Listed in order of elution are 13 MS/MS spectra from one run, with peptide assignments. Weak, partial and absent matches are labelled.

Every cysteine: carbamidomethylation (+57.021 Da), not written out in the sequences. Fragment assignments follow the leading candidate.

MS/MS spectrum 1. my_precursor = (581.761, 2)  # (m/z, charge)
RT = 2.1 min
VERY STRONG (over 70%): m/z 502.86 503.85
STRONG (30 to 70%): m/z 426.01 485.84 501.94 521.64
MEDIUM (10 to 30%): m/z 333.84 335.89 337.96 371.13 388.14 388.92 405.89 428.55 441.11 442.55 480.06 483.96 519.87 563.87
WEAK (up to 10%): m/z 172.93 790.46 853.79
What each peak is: none made
Likeliest peptide: no peptide assigned

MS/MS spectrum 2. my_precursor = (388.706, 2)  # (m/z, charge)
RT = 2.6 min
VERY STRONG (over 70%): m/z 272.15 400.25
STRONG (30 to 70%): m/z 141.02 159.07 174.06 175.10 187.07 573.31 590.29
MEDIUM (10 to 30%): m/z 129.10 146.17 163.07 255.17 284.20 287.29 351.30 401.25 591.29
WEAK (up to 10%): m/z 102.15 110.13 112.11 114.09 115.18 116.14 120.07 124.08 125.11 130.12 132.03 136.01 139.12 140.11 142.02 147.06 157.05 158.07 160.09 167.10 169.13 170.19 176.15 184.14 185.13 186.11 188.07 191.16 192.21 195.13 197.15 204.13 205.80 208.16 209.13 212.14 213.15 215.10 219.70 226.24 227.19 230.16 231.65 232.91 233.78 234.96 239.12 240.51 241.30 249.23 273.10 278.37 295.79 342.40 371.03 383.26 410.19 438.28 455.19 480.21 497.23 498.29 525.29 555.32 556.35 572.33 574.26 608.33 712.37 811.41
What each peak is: none made
Likeliest peptide: no peptide assigned

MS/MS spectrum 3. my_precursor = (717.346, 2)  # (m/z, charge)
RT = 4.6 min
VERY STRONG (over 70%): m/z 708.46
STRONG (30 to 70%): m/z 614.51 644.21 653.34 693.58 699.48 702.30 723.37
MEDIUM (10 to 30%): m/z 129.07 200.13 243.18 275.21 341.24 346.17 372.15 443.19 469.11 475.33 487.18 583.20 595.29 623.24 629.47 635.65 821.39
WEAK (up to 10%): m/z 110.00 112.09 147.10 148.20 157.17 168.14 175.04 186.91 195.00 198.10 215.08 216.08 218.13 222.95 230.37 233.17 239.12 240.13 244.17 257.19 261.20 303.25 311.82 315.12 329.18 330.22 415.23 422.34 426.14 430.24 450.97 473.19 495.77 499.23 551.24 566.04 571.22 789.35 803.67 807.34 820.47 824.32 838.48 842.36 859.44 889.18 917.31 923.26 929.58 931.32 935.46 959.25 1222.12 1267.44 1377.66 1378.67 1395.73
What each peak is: none made
Likeliest peptide: no reliable match

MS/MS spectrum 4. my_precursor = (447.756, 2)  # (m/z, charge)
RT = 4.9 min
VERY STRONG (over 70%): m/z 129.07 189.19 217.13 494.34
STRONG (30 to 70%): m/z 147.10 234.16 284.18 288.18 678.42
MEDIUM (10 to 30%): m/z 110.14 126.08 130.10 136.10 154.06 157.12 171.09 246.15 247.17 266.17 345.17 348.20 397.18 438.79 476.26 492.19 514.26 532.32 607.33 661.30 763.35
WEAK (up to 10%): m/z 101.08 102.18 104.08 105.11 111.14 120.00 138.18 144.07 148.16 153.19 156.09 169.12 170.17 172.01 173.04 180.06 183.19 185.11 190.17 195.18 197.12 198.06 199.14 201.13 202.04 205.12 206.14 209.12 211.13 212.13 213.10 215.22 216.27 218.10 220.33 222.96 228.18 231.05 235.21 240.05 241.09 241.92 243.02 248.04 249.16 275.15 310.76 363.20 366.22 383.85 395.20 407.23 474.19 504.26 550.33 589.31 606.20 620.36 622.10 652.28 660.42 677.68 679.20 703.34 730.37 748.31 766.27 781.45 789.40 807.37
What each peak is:
mz,ion
147.10,y1
284.18,y2
397.18,y3
494.34,y4
607.33,y5
678.42,y6
217.13,b2
288.18,b3
748.31,b7
129.07,y1-18
266.17,y2-18
476.26,y4-18
660.42,y6-18
789.40,y7-18
199.14,b2-18
189.19,a2
438.79,prec-18^2
110.14,immonium H
Likeliest peptide: SEALPLHK
Assignment confidence: very high, 98%
Other possibilities: n/a
Intensity explained: 54%; Stretches of unproven order: S1-E2

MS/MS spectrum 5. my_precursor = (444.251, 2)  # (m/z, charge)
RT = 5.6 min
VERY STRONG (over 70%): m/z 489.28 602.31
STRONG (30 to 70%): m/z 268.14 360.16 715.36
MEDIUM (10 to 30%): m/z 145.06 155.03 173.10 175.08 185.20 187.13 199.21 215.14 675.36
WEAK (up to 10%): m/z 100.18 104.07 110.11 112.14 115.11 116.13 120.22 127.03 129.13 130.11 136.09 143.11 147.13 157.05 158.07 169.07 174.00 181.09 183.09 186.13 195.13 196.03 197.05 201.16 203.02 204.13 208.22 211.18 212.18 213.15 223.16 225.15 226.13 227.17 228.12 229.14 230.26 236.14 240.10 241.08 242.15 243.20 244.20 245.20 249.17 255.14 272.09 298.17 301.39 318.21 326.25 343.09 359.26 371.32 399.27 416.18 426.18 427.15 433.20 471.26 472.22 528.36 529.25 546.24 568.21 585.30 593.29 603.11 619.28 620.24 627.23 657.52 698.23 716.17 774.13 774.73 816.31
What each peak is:
mz,ion
175.08,y1
360.16,y3
489.28,y4
602.31,y5
715.36,y6
173.10,b2
399.27,b4
157.05,y1-18
272.09,y2-17
471.26,y4-18
155.03,b2-18
268.14,b3-18
145.06,a2
603.11,y5 iso1
716.17,y6 iso1
Likeliest peptide: ATLIEANR
Assignment confidence: high, 95%
Other possibilities: n/a
Intensity explained: 57%; Stretches of unproven order: A1-T2, A6-N7

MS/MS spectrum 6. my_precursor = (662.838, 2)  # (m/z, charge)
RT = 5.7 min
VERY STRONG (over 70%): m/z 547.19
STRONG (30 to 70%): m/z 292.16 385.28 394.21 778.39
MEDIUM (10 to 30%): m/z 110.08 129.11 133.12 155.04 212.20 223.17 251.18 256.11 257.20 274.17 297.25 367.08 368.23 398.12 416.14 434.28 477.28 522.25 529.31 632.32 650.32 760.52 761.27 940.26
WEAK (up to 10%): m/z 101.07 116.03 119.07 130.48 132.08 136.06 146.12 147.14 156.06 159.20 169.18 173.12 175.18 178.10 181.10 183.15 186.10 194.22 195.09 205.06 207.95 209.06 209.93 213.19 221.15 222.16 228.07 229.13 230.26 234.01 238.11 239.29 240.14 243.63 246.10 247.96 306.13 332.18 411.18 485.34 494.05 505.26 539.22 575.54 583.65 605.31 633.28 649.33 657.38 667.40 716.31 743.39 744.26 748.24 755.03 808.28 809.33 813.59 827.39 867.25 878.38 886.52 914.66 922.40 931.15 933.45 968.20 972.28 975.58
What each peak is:
mz,ion
132.08,y1
292.16,y2
547.19,y5
385.28,b3
650.32,b6
778.39,b7
274.17,y2-18
529.31,y5-18
922.40,y9-18
367.08,b3-18
368.23,b3-17
632.32,b6-18
761.27,b7-17
101.07,a1
229.13,a2
Likeliest peptide: KQQPPAQPGTCI
Assignment confidence: very high, 99%
Other possibilities: n/a
Intensity explained: 40%; Stretches of unproven order: K1-Q3, P4-A6, P8-T10

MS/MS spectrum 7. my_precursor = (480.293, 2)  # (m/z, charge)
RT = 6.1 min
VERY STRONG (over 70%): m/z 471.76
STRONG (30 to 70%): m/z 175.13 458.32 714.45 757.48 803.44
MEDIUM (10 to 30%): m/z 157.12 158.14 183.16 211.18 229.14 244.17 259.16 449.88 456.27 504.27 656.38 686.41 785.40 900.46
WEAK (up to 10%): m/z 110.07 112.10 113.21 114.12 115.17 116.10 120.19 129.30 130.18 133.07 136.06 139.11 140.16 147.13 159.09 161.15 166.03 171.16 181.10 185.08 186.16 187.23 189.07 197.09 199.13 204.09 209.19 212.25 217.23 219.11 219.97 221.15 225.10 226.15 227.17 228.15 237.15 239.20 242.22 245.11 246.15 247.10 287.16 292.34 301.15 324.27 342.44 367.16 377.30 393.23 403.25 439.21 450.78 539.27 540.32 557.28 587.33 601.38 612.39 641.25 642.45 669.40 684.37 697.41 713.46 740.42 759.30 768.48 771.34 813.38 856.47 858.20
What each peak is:
mz,ion
175.13,y1
246.15,y2
456.27,y4
504.27,b4
601.38,b5
714.45,b6
785.40,b7
157.12,y1-18
439.21,y4-17
183.16,b2-18
697.41,b6-17
768.48,b7-17
686.41,a6
757.48,a7
229.14,y2-17 or y4^2
471.76,prec-18^2
120.19,immonium F
Likeliest peptide: LSRFPLAR
Assignment confidence: low, 50%
Other possibilities: n/a

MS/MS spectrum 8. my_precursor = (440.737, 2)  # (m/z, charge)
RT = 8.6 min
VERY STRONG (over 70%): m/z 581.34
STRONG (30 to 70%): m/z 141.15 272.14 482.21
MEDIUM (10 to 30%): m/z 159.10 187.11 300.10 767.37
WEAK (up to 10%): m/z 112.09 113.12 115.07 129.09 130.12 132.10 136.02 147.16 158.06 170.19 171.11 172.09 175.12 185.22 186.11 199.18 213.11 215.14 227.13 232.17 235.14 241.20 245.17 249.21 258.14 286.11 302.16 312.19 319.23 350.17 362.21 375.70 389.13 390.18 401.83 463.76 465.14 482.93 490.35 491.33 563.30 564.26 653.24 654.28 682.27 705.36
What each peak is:
mz,ion
175.12,y1
319.23,y3
482.21,y4
581.34,y5
767.37,y6
300.10,b2
158.06,y1-17
215.14,y2-17
302.16,y3-17
465.14,y4-17
563.30,y5-18
564.26,y5-17
272.14,a2
136.02,immonium Y
159.10,immonium W
Likeliest peptide: LWVYSGR
Assignment confidence: high, 95%
Other possibilities: n/a
Intensity explained: 65%; Stretches of unproven order: S5-G6

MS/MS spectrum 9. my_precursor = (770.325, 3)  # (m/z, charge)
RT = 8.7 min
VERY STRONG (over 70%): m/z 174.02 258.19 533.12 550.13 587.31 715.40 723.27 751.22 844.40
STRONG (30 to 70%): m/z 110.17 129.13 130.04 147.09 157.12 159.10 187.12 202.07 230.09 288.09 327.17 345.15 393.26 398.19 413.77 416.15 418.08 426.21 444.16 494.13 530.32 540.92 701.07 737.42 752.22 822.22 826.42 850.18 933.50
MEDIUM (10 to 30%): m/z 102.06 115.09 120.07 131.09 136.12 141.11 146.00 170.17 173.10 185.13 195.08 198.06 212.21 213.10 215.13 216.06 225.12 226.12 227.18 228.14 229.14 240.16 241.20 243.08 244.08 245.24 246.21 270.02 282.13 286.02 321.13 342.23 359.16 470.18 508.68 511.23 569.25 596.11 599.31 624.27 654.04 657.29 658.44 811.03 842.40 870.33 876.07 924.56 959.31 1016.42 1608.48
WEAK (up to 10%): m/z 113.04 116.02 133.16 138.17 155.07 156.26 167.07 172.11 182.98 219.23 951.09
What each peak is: none made
Likeliest peptide: no reliable match

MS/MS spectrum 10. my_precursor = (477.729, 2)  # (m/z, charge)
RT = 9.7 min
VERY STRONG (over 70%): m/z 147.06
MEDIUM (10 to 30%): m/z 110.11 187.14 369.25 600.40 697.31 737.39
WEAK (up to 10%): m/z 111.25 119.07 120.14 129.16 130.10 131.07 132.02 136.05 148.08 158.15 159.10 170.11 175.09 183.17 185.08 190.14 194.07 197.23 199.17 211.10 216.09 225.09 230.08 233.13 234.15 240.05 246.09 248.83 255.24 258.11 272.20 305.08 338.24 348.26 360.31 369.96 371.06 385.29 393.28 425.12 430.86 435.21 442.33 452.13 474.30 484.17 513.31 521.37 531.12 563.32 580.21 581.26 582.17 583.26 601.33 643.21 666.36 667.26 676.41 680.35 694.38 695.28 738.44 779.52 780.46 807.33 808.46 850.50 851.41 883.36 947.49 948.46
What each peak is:
mz,ion
147.06,y1
234.15,y2
305.08,y3
452.13,y4
697.31,y6
258.11,b2
808.46,b7
129.16,y1-18
130.10,y1-17
435.21,y4-17
680.35,y6-17
230.08,a2
159.10,immonium W
Likeliest peptide: AWNMFASK
Assignment confidence: very high, 98%
Other possibilities: n/a
Intensity explained: 35%; Stretches of unproven order: A1-W2, N3-M4

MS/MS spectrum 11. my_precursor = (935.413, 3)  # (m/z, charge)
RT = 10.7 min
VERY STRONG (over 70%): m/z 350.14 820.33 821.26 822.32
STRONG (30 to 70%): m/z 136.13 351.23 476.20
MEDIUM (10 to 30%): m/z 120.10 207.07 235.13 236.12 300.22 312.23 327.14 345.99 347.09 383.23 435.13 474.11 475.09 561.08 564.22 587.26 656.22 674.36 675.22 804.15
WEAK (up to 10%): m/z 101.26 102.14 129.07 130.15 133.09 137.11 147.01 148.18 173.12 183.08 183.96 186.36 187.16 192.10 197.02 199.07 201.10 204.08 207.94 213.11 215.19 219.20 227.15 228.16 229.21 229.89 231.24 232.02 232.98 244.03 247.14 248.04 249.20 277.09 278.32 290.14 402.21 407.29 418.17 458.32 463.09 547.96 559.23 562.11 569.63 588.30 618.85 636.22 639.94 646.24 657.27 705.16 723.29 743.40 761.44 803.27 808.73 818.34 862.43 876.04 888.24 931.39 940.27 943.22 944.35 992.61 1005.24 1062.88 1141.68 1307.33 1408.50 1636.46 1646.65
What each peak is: none made
Likeliest peptide: no peptide assigned

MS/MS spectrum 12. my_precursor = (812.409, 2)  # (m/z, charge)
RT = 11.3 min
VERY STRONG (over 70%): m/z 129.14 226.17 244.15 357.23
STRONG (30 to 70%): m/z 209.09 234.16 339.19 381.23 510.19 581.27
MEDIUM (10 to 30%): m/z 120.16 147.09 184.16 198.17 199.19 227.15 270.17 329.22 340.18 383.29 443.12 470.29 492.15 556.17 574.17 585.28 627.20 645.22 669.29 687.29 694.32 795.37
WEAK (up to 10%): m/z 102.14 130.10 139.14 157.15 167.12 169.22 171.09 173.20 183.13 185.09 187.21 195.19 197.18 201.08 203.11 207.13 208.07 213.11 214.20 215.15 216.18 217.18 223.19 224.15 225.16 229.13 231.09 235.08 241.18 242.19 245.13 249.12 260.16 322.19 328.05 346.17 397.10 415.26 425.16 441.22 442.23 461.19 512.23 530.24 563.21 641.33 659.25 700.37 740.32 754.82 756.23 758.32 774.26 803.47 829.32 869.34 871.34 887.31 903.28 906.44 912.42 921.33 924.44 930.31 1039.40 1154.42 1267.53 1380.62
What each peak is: none made
Likeliest peptide: not identified

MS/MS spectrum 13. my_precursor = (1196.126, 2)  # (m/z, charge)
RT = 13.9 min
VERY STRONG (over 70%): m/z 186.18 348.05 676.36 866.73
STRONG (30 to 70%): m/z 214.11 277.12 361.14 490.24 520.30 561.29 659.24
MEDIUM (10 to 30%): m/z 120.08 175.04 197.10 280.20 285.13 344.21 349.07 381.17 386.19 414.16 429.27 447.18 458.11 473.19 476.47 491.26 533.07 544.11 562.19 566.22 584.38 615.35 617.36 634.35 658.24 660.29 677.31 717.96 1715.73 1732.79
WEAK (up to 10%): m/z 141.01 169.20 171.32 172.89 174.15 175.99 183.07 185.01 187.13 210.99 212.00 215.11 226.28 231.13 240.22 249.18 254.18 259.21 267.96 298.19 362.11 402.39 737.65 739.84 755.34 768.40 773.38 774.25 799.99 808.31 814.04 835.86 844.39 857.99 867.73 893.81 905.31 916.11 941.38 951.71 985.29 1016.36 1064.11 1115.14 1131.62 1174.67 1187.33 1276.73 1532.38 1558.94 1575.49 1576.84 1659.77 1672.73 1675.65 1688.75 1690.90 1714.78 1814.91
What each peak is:
mz,ion
175.04,y1
520.30,y4
676.36,y5
1276.73,y11
717.96,y13^2
768.40,y14^2
866.73,y16^2
916.11,y17^2
951.71,y18^2
214.11,b2
361.14,b3
490.24,b4
561.29,b5
660.29,b6
1715.73,b17
259.21,y2-17
773.38,y6-18
1131.62,y9-17
1714.78,y16-17
197.10,b2-17
344.21,b3-17
473.19,b4-17
544.11,b5-17
186.18,a2
1187.33,prec-18^2
120.08,immonium F
362.11,b3 iso1
491.26,b4 iso1
562.19,b5 iso1
677.31,y5 iso1
Likeliest peptide: NVFEAVPVTTGGAPIFDRPFTR
Assignment confidence: very high, 99%
Other possibilities: n/a
Intensity explained: 55%; Stretches of unproven order: N1-V2, P7-V8, T10-G11, G12-D17, P19-T21

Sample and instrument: Cleaved with trypsin. Instrument = Orbitrap Fusion Lumos. MS2 resolution: low (0.5 m/z tolerance).